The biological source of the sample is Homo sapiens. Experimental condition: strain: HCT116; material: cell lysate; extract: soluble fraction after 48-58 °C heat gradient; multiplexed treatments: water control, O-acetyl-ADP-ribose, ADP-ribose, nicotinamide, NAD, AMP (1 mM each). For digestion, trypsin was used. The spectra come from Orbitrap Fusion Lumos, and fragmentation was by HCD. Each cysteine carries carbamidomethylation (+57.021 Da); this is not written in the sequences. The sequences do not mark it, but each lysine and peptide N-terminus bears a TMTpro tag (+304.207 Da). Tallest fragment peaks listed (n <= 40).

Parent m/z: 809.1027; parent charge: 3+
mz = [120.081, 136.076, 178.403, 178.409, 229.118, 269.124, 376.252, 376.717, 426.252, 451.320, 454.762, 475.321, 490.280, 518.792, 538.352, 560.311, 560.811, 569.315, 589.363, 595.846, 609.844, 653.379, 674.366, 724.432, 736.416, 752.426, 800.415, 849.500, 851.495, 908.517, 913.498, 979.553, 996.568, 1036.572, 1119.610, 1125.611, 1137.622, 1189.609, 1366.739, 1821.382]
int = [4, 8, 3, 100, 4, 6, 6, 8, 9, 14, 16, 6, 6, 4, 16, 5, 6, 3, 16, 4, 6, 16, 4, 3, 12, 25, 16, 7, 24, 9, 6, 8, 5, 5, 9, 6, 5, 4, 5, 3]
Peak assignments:
451.320  y1 +K
538.352  y2 +S
653.379  y3 +D
800.415  y4 +M[Oxidation]
913.498  y5 +I
1189.609  y7 +EF
376.252  b1 +A
475.321  b2 +V
589.363  b3 +N
752.426  b4 +Y
851.495  b5 +V
908.517  b6 +G
979.553  b7 +A
1036.572  b8 +G
1137.622  b9 +T
736.416  y4-CH4SO
849.500  y5-CH4SO
996.568  y6-CH4SO
1125.611  y7-CH4SO
1119.610  b9-H2O
724.432  a4
229.118  int(VE)
120.081  Imm-F
136.076  Imm-Y
Proposed peptide: AVNYVGAGTVEFIM[Oxidation]DSK
How sure: 99%
Mods: oxidation on M14
Molecular formula: C96[13C]14H175N21[15N]4O33S
Calculated monoisotopic mass: 2424.2856 Da
Matched intensity: 55%
Cleavages seen: 15 of 16
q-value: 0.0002
Residues the ladder does not order: E11-F12